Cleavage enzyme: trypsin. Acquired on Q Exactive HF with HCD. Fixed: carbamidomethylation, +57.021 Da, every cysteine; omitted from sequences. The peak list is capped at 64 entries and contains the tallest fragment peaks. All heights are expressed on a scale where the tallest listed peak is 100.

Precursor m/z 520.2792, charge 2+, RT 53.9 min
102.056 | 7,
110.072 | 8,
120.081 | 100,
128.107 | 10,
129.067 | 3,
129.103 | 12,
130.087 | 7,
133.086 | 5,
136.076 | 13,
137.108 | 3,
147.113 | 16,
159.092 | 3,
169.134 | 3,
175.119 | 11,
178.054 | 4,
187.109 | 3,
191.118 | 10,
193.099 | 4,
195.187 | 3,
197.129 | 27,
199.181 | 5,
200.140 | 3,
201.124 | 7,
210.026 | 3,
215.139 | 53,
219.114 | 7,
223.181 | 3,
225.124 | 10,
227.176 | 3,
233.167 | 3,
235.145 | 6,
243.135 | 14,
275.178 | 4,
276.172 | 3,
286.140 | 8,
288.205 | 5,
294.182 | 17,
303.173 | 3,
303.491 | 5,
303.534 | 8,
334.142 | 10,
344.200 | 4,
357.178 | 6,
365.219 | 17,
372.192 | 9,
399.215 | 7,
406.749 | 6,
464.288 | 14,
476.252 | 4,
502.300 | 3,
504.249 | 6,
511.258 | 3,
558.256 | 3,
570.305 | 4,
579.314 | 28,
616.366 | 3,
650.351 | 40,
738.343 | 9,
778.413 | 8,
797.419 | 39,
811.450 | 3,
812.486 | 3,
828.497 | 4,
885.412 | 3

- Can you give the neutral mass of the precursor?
  Result 1038.544 Da; calc: (m/z − 1.00728) × 2.

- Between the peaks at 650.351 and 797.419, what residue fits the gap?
  Spacing 147.068 -> phenylalanine (F), residue mass 147.068.

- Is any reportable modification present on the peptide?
  The answer is no.

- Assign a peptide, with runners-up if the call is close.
  1. ELFADVAFK (prob. 99%)

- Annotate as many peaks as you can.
  147.113 y1 | 294.182 y2 | 365.219 y3 | 464.288 y4 | 579.314 y5 | 650.351 y6 | 797.419 y7 | 399.215 y7^2 | 243.135 b2 | 129.103 y1-H2O | 130.087 y1-NH3 | 276.172 y2-H2O | 225.124 b2-H2O | 372.192 b3-H2O | 558.256 b5-H2O | 102.056 a1 | 215.139 a2 | 191.118 int. FA-CO | 219.114 int. FA | 286.140 int. ADV | 334.142 int. FAD | 357.178 int. ADVA | 120.081 Imm-F

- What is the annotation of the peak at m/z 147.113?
  The peak at m/z 147.113 belongs to y1, i.e. the last residue (K), charge 1+.

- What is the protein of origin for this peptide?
  Threonine synthase (thrC, A0ABT6TRQ8, Cohnella hashimotonis), residues 203 to 211.